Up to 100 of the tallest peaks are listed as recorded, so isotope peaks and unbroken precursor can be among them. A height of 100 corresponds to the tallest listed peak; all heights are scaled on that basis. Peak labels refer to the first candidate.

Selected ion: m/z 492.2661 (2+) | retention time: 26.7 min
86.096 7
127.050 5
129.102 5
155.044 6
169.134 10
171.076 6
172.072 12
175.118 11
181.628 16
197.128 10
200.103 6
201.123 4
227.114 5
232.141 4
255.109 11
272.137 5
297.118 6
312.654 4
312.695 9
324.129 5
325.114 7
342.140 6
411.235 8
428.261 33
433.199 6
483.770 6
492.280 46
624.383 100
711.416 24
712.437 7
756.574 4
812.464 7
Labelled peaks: 175.118 y1 +R, 232.141 y2 +G, 428.261 y4 +PV, 624.383 y6 +PV, 312.695 y6++, 711.416 y7 +S, 812.464 y8 +T, 172.072 b2 +GN, 411.235 y4-NH3, 155.044 b2-NH3, 255.109 b3-H2O, 342.140 b4-H2O, 169.134 internal PV-CO, 197.128 internal PV
Plausible peptides:
1. GNTSPVPVGR | 0.99
Molecular formula: C41H70N14O14; Error: -2.0 ppm; Matched intensity: 62%; Cleavages seen: 6 of 9; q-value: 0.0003; Species: Arabidopsis thaliana; Neutral mass: 982.518 Da; Specificity: one end was not made by the enzyme; Residues whose order the peaks leave open: G1-N2, P5-V6, P7-V8

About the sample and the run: The origin of the sample is Arabidopsis thaliana. Sample details: genotype: DCS2 overexpression (YFP tag); treatment: immunoprecipitation bait DCS2 (YFP tag). Proteins were cut into peptides with trypsin. Mass spectrometer: Orbitrap Fusion. Fragmentation method: HCD.